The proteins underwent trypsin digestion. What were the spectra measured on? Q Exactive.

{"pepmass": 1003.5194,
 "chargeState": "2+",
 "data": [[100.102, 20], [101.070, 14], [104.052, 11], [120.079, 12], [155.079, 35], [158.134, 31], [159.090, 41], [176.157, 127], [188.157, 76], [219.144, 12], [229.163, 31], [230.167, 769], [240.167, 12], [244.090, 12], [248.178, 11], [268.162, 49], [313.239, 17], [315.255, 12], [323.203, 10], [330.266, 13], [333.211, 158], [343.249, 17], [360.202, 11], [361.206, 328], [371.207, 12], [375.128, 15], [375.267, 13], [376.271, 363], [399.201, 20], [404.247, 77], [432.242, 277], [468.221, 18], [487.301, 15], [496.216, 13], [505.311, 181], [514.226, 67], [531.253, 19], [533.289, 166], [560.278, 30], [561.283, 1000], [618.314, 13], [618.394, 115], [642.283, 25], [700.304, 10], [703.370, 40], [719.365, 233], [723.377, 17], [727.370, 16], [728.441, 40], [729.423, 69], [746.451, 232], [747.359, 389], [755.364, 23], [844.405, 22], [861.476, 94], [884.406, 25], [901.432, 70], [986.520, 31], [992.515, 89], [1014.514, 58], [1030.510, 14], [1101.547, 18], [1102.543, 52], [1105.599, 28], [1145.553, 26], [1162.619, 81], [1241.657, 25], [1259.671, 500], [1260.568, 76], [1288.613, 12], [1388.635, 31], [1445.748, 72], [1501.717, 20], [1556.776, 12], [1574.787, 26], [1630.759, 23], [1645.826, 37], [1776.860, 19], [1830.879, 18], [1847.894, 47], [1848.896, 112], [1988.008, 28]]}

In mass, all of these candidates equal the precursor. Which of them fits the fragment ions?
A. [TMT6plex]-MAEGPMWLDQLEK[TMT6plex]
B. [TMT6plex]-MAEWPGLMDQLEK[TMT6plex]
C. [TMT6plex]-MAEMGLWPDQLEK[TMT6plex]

B

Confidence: 99%
Explained peaks:
  101.070 imm Q
  104.052 imm M
  155.079 int PG
  159.090 imm W
  230.167 intact tag
  244.090 int DQ
  268.162 int PGL
  333.211 a1
  361.206 b1
  375.128 int MDQ
  376.271 y1
  399.201 int PGLM
  404.247 a2
  432.242 b2
  487.301 y2-H2O
  505.311 y2
  514.226 int PGLMD
  533.289 a3
  561.283 b3
  618.394 y3
  642.283 int PGLMDQ
  719.365 a4
  723.377 y10++
  728.441 y4-H2O
  729.423 y4-NH3
  746.451 y4
  747.359 b4
  844.405 b5
  861.476 y5
  901.432 b6
  986.520 a7
  992.515 y6
  1014.514 b7
  1105.599 y7
  1145.553 b8
  1162.619 y8
  1241.657 y9-H2O
  1259.671 y9
  1260.568 b9
  1388.635 b10
  1445.748 y10
  1501.717 b11
  1556.776 y11-H2O
  1574.787 y11
  1630.759 b12
  1645.826 y12